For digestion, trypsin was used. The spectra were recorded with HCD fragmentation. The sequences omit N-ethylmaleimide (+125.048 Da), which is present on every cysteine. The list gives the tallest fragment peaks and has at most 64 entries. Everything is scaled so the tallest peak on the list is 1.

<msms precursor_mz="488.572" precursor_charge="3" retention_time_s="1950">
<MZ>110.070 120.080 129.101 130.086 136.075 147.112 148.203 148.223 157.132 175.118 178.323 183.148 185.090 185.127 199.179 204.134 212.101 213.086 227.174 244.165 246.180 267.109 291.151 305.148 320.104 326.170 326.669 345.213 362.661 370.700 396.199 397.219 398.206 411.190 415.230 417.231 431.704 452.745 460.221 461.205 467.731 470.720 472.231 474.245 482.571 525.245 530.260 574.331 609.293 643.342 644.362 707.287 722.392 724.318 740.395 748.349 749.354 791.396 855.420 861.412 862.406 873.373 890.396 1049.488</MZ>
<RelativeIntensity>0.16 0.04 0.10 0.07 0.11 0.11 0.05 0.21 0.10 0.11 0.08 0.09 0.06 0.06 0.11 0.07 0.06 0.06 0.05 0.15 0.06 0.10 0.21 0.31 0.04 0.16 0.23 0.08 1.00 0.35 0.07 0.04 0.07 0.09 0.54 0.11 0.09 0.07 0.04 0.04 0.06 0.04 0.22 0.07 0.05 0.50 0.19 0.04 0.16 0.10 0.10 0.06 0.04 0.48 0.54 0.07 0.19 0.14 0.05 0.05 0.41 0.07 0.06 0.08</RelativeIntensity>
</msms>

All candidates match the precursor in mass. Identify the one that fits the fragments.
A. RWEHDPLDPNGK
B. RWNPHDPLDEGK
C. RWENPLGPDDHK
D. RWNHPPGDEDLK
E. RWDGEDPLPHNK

The answer is A. b and y ions matched to peaks: 17 for A, 2 for B, 2 for C, 1 for D and 1 for E.

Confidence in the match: very strong, 99%
Annotated peaks: b5^2 362.661; y4 415.230; y7 740.395; b8^2 525.245; b5 724.318; y7^2 370.700; b4^2 305.148; b3 472.231; y5 530.260; imm H 110.070; DPL internal 326.170; b4 609.293; y1 147.112; y6 643.342; y1-H2O 129.101; EH internal 267.109; b6^2 411.190; b8 1049.488; y4-NH3 398.206; y1-NH3 130.086; y2 204.134; DP-CO internal 185.090; b7^2 467.731; PN internal 212.101; b5-NH3 707.287; DP internal 213.086; y8 855.420; precursor-H2O^3 482.571; y4-H2O 397.219; y7-H2O 722.392